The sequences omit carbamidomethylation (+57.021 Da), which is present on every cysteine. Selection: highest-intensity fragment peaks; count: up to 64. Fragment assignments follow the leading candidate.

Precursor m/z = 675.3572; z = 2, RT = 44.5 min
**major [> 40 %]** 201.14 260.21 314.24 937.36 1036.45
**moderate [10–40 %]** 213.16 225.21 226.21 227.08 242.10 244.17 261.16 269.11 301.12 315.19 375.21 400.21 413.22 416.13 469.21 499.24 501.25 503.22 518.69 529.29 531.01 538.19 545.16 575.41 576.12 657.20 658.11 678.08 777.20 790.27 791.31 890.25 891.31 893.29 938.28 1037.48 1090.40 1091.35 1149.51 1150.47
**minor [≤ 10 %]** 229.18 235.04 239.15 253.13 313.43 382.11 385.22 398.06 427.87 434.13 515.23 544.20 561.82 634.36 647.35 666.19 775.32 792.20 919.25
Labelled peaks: 260.21: y2 +LK, 375.21: y3 +D, 538.19: y4 +Y, 790.27: y6 +DH, 937.36: y7 +F, 469.21: y7²⁺, 1036.45: y8 +V, 518.69: y8²⁺, 1149.51: y9 +L, 575.41: y9²⁺, 201.14: b2 +SL, 314.24: b3 +L, 413.22: b4 +V, 1090.40: b9, 242.10: y2-H2O, 385.22: a4, 666.19: precursor-H2O²⁺, 791.31: y6 13C, 938.28: y7 13C, 1037.48: y8 13C, 1091.35: b9 13C, 1150.47: y9 13C
ID: SLLVFDHYDLK 0.99
PTMs: none | Monoisotopic mass: 1348.7027 Da | Error: -2.1 ppm | Bonds covered: 7 of 10 | Protein: Uncharacterized membrane protein YvbJ (yvbJ, O32247) | Taxon: Bacillus subtilis | Measured neutral mass: 1348.700 Da | Order taken from the database: S1-L2, D6-H7, L10-K11

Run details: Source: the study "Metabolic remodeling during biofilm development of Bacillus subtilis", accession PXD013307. Sample from Bacillus subtilis subsp. subtilis NCIB 3610 = ATCC 6051 = DSM 10. Experimental condition: strain: NCIB 3610; material: pellicle biofilm cells; time: 28 h. Enzymatic digestion was performed using trypsin. Precursors were fragmented using HCD. Expect fragment mass errors of up to 0.5 m/z.